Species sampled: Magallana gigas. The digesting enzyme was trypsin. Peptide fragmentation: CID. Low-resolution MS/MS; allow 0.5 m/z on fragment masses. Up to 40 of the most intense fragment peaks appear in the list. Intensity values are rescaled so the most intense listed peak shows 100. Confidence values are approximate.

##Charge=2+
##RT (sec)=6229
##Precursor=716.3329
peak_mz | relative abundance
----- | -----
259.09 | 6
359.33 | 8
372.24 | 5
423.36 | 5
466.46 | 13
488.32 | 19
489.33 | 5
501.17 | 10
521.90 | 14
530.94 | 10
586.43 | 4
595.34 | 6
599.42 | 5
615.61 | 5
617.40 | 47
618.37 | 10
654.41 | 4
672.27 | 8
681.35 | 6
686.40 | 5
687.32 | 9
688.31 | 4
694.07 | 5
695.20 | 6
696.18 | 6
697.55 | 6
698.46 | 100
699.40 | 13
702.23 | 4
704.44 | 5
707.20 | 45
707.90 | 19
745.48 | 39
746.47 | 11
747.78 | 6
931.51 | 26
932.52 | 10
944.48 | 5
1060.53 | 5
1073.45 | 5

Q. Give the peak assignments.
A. 359.33 = y3 +LAR; 488.32 = y4 +E; 617.40 = y5 +E; 745.48 = y6 +K; 931.51 = y7 +W; 466.46 = y7++; 1060.53 = y8 +E; 530.94 = y8++; 595.34 = y9++ +E; 372.24 = b3 +(-17.03)-QME; 501.17 = b4 +E; 687.32 = b5 +W; 944.48 = b7 +KE; 1073.45 = b8 +E; 599.42 = y5-H2O; 521.90 = y8-H2O++; 586.43 = y9-H2O++; 707.20 = parent-H2O++; 489.33 = y4 13C; 618.37 = y5 13C; 688.31 = b5 13C; 746.47 = y6 13C; 932.52 = y7 13C

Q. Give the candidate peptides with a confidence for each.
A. {"(-17.03)-QMEEWKEELAR": "very high"}

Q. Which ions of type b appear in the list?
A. b3, b4, b5, b7 and b8.

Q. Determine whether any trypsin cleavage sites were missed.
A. The sequence shows 1: after K6.